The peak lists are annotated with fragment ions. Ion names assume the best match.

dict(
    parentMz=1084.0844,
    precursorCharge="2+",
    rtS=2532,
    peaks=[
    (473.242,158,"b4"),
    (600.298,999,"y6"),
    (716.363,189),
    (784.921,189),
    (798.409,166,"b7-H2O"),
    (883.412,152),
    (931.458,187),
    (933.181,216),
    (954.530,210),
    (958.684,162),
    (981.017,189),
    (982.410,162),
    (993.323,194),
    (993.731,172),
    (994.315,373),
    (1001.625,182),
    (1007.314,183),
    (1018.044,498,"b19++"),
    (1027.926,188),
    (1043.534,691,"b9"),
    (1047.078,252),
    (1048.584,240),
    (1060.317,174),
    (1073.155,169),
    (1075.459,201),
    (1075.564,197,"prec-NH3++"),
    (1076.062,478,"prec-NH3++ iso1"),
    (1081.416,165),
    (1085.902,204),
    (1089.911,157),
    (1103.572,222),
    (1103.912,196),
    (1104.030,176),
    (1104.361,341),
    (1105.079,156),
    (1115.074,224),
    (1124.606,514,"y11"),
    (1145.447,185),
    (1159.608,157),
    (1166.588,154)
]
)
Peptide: PFVELETNLPASRIPAGLEN
How sure: 0.60
Other contenders: something else, probability 0.40

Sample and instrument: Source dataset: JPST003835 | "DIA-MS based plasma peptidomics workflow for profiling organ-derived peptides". The sample comes from Mus musculus. The sample: material: liver; extract: endogenous peptide extract. The workflow contained no protease digestion step. The instrument in this experiment was timsTOF HT.